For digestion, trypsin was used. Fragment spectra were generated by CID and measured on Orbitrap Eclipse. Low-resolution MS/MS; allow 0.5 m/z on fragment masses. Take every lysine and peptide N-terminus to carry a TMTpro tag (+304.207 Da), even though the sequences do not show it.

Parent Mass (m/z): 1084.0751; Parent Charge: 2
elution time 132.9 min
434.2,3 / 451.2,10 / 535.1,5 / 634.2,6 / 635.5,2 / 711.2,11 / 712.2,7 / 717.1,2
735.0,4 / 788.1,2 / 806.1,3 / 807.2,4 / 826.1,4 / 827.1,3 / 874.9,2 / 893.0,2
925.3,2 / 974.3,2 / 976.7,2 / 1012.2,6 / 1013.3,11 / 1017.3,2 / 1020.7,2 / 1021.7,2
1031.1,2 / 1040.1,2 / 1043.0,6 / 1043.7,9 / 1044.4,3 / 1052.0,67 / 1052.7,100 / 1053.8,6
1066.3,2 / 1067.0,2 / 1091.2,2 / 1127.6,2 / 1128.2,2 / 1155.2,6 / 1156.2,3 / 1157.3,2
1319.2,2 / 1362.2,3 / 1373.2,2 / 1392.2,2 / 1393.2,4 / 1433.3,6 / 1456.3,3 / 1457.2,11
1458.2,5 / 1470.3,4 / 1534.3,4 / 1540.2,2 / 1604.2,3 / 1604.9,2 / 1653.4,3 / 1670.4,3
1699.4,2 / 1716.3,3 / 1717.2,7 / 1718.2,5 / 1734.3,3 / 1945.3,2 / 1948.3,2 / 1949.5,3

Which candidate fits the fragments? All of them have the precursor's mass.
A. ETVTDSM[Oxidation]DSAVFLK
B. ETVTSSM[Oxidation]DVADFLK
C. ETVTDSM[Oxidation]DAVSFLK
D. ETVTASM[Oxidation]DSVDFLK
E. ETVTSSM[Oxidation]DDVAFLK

The answer is D.

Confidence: 0.99
Ions assigned: 451.2 is y(1), 535.1 is b(2), 634.2 is b(3), 711.2 is y(3), 717.1 is b(4)-H2O, 735.0 is b(4), 806.1 is b(5), 826.1 is y(4), 925.3 is y(5), 1155.2 is b(8), 1156.2 is b(8)+i, 1456.3 is b(11)